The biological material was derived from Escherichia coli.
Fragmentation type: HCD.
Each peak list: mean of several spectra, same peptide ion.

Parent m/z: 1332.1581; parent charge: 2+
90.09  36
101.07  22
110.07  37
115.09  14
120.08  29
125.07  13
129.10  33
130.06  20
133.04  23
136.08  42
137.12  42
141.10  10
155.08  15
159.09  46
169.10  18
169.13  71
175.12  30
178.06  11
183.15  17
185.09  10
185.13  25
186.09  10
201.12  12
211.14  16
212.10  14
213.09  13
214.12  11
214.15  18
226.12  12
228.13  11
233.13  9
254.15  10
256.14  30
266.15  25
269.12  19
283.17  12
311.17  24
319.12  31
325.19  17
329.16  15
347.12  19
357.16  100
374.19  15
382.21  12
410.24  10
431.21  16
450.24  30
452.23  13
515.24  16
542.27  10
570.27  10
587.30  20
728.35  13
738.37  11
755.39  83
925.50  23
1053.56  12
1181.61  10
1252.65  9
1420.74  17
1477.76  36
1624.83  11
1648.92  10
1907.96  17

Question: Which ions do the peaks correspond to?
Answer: 175.12 (y1 +R) | 450.24 (y4 +GFA) | 587.30 (y5 +H) | 755.39 (y7 +PA) | 925.50 (y9 +GL) | 1053.56 (y10 +Q) | 1181.61 (y11 +Q) | 1252.65 (y12 +A) | 1420.74 (y14 +PA) | 1477.76 (y15 +G) | 1624.83 (y16 +F) | 1907.96 (y18 +PW) | 214.12 (b3 +GGV) | 311.17 (b4 +P) | 410.24 (b5 +V) | 570.27 (b6 +C[+57.0215]) | 283.17 (a4) | 542.27 (a6) | 226.12 (int. GPA) | 254.15 (int. GVP) | 357.16 (int. PVC[+57.0215]) | 431.21 (int. PWF) | 101.07 (Imm-Q) | 110.07 (Imm-H) | 120.08 (Imm-F) | 133.04 (Imm-C(cam)) | 159.09 (Imm-W)

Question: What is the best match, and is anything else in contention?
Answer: GGVPVC[+57.0215]WPWFGPAAQQGLPAHGFAR
Probability correct: 99%